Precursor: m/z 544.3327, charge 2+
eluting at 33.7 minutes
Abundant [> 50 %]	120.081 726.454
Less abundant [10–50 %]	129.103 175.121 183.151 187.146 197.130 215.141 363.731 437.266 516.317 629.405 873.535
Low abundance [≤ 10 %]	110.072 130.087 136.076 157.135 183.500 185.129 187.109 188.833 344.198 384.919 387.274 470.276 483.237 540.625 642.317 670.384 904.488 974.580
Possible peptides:
  LTFPIEIVR (confidence 99%)
Modified residues: none | Chemical formula: C52H86N12O13 | Matched intensity: 75% | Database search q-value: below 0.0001 | Protein match: NADH oxidase (DEACI_0915, A0A8S0VW01) | Protein positions: 203-211 | Species: Acididesulfobacillus acetoxydans | Order not shown by the fragments: I7-V8
Annotation: y6 (726.454); immonium F (120.081); y6^2+ (363.731); y7 (873.535); y5 (629.405); b2-H2O (197.130); y7^2+ (437.266); b2 (215.141); y4 (516.317); a2 (187.146); y1 (175.121); y8 (974.580); y3 (387.274); b3-H2O (344.198)

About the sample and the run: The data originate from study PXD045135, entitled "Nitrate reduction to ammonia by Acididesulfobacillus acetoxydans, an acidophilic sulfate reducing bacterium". This one is from Acididesulfobacillus acetoxydans. Sample conditions: strain: DSM 29876; material: cells; medium: anoxic basal medium with glycerol and yeast extract; time: mid-exponential phase; treatment: nitrate as electron acceptor (20 mM nitrate). The protease used was trypsin. These are HCD spectra acquired on Orbitrap Exploris 480.